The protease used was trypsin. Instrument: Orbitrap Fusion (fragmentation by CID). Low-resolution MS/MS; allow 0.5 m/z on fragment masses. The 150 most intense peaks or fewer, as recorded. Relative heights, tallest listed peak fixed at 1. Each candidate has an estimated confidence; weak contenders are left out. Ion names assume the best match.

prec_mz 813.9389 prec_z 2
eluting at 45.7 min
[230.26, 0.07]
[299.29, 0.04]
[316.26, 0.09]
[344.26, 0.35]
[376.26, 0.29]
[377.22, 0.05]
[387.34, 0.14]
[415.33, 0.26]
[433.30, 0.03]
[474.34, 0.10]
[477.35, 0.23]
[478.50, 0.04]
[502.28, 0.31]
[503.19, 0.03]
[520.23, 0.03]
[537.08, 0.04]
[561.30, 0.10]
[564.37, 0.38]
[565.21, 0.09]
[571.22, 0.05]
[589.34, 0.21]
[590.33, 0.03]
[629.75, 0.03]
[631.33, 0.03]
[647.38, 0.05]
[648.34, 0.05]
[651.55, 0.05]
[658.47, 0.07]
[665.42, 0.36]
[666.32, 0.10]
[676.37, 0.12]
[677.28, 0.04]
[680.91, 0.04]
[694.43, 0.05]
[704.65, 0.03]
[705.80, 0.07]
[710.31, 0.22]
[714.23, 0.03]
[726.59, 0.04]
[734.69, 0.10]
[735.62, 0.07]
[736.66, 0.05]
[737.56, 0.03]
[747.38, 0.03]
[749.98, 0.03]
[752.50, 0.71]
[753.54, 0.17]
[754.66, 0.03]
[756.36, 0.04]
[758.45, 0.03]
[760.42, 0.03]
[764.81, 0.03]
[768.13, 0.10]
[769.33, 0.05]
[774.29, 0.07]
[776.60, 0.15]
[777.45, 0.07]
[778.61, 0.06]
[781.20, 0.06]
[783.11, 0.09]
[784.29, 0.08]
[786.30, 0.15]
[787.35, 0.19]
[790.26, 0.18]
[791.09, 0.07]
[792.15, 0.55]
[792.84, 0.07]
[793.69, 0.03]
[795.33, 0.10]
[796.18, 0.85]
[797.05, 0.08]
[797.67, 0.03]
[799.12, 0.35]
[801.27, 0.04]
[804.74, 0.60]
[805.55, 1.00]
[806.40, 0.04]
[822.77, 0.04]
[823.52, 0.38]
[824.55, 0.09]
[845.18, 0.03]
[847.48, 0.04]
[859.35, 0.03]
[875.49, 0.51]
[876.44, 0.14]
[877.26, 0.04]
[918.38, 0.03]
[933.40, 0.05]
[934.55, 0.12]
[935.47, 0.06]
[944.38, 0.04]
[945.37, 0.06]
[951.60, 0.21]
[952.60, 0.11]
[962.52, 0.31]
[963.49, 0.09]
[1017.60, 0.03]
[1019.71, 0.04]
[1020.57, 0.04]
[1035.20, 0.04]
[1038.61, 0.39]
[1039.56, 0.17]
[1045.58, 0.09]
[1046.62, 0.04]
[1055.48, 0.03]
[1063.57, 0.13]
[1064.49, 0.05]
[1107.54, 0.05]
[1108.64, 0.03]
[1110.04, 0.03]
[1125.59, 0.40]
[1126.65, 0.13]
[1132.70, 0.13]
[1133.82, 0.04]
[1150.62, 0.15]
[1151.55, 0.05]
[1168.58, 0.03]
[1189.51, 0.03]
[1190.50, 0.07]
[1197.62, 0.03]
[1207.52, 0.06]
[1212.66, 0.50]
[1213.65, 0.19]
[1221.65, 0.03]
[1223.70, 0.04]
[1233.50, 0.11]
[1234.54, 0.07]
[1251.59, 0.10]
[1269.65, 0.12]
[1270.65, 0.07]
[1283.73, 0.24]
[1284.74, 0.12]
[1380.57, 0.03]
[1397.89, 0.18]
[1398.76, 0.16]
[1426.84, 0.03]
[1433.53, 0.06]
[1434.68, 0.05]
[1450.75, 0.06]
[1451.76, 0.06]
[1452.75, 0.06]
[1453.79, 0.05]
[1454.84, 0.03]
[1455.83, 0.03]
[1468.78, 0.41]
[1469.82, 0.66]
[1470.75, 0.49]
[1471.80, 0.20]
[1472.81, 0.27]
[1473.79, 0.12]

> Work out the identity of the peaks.
316.26 (a1), 344.26 (b1), 376.26 (y1), 377.22 (y1 isotope), 387.34 (a2), 415.33 (b2), 474.34 (a3), 477.35 (y2), 478.50 (y2 isotope), 502.28 (b3), 503.19 (b3 isotope), 561.30 (a4), 564.37 (y3), 565.21 (y3 isotope), 589.34 (b4), 590.33 (b4 isotope), 658.47 (b5-H2O), 665.42 (y4), 666.32 (y4 isotope), 676.37 (b5), 677.28 (b5 isotope), 752.50 (y5), 753.54 (y5 isotope), 787.35 (b6-NH3), 804.74 (p-H2O^2), 823.52 (y6), 824.55 (y6 isotope), 847.48 (a7), 875.49 (b7), 876.44 (b7 isotope), 934.55 (y7-NH3 or a8), 951.60 (y7), 952.60 (y7 isotope), 962.52 (b8), 963.49 (b8 isotope), 1020.57 (y8-H2O), 1038.61 (y8), 1039.56 (y8 isotope), 1045.58 (b9-H2O), 1063.57 (b9), 1064.49 (b9 isotope), 1107.54 (y9-H2O), 1125.59 (y9), 1126.65 (y9 isotope), 1150.62 (b10), 1151.55 (b10 isotope), 1212.66 (y10), 1213.65 (y10 isotope), 1251.59 (b11), 1283.73 (y11), 1284.74 (y11 isotope)

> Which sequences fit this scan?
(+229.16)-NASSSQASTSTK(+229.16)
Chance of being right: 99%
Runners-up: none